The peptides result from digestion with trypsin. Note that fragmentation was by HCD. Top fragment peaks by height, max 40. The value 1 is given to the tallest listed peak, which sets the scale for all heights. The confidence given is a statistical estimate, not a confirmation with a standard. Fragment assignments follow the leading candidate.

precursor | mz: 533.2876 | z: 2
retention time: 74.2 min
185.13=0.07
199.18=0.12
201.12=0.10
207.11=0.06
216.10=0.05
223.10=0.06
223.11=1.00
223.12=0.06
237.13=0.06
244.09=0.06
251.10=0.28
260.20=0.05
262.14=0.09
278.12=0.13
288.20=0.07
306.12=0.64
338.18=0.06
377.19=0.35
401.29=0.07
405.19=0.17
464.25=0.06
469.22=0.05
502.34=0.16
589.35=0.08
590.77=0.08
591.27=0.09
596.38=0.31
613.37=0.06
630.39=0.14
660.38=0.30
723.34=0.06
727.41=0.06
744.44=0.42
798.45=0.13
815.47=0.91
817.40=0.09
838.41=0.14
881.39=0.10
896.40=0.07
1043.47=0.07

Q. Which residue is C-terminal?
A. That is arginine (R).

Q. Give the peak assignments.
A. 288.20 is y2, 401.29 is y3, 502.34 is y4, 630.39 is y5, 744.44 is y6, 815.47 is y7, 251.10 is b2, 613.37 is y5-NH3, 727.41 is y6-NH3, 798.45 is y7-NH3, 223.11 is a2

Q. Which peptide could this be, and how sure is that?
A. SYANQTLLR
Posterior probability: 99%

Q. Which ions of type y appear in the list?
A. y2, y3, y4, y5, y6 and y7.